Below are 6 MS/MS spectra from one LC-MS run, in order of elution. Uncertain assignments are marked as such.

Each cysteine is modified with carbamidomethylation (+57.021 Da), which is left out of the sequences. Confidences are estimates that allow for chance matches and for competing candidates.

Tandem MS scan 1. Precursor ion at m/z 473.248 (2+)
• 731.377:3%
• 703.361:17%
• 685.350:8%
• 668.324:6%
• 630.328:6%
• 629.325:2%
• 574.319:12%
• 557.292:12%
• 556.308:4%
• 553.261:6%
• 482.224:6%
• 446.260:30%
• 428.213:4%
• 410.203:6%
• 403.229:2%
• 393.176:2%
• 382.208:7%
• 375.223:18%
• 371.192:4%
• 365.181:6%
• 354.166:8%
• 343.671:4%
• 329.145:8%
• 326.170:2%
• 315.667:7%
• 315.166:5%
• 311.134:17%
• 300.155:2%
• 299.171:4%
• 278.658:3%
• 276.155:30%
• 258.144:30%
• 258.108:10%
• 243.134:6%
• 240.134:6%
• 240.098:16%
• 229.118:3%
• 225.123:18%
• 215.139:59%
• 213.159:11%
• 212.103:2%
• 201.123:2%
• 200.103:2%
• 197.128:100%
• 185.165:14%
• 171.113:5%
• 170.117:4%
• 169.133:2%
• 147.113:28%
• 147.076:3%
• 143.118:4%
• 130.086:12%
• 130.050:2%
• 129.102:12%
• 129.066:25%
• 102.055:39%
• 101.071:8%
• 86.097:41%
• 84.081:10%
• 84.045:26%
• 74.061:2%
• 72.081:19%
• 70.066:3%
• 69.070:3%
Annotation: y1 = 147.113, y2 = 276.155, y3 = 375.223, y4 = 446.260, y5 = 574.319, y6 = 703.361, b2 = 243.134, y1-H2O = 129.102, y1-NH3 = 130.086, y2-H2O = 258.144, y5-H2O = 556.308, y5-NH3 = 557.292, y5-H2O(2+) = 278.658, y6-H2O = 685.350, y6-NH3(2+) = 343.671, b2-H2O = 225.123, b3-H2O = 354.166, b4-H2O = 482.224, b5-H2O = 553.261, a1 = 102.055, a2 = 215.139, internal-AV-CO = 143.118, internal-AV = 171.113, internal-QA = 200.103, internal-VE-CO = 201.123, internal-VE = 229.118, internal-EQ-H2O = 240.098, internal-EQ = 258.108, internal-QAV = 299.171, internal-AVE = 300.155, internal-EQA-H2O = 311.134, internal-EQA = 329.145, internal-IEQ = 371.192, internal-EQAV = 428.213, immonium V = 72.081, immonium E-H2O = 84.045, immonium K-NH3 = 84.081, immonium L/I = 86.097, immonium Q = 101.071
Interpretation: EIEQAVEK
Chance of being right: 98%
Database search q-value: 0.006 | Species: Sparus aurata

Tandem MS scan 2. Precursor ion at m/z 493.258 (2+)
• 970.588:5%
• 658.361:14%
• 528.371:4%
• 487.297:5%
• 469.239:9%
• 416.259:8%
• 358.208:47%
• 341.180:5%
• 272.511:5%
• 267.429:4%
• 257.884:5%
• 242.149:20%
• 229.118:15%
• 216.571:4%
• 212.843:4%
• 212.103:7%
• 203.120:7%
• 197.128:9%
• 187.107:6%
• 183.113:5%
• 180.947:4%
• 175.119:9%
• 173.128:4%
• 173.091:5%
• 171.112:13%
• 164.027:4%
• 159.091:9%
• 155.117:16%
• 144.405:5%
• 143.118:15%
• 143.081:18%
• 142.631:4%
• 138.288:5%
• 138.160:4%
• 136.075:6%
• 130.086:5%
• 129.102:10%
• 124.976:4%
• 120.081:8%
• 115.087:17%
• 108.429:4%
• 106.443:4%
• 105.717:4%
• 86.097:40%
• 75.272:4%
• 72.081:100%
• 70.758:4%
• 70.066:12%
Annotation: none
Interpretation: no peptide assigned

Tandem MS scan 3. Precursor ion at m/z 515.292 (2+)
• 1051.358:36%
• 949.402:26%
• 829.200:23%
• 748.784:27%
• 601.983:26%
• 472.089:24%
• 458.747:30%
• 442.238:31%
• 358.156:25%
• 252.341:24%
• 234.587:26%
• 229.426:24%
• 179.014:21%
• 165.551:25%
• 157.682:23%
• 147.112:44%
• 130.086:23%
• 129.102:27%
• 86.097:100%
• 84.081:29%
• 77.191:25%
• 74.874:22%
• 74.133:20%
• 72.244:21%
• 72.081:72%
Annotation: none
Interpretation: unidentified

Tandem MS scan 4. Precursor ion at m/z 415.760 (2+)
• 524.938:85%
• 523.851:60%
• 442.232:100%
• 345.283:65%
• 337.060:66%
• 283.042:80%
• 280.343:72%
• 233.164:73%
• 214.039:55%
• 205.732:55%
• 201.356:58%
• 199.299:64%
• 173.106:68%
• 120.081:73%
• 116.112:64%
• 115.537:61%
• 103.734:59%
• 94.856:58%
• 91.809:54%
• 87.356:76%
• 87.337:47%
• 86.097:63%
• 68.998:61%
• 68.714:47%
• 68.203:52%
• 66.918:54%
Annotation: none
Interpretation: not identified

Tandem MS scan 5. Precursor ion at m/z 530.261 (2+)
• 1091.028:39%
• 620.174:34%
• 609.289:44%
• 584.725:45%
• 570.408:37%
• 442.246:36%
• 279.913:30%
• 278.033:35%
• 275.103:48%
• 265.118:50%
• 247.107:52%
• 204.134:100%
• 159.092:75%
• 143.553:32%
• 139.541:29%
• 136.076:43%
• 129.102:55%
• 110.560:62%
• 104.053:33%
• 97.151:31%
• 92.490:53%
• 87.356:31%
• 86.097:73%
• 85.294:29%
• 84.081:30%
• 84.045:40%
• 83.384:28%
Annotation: none
Interpretation: none found

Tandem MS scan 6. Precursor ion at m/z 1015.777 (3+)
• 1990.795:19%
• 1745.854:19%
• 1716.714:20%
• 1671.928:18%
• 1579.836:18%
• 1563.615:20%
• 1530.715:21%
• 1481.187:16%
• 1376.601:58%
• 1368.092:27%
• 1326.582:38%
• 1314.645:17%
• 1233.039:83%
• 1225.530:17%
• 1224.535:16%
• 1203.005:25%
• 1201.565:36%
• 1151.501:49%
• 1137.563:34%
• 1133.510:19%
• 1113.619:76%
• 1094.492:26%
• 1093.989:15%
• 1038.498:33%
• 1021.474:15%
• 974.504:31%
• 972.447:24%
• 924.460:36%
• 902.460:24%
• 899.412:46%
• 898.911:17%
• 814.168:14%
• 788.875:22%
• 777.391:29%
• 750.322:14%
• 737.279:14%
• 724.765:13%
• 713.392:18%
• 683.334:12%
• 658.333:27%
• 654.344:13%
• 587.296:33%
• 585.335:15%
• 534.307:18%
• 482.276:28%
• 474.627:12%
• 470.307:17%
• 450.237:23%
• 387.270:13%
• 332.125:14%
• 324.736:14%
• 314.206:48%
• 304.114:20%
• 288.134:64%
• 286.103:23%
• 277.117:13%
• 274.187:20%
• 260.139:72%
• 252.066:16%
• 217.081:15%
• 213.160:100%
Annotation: none
Interpretation: no reliable match

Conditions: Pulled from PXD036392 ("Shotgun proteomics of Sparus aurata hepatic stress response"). organism=Sparus aurata. Enzymatic digestion was performed using trypsin. Instrument for these spectra: Q Exactive.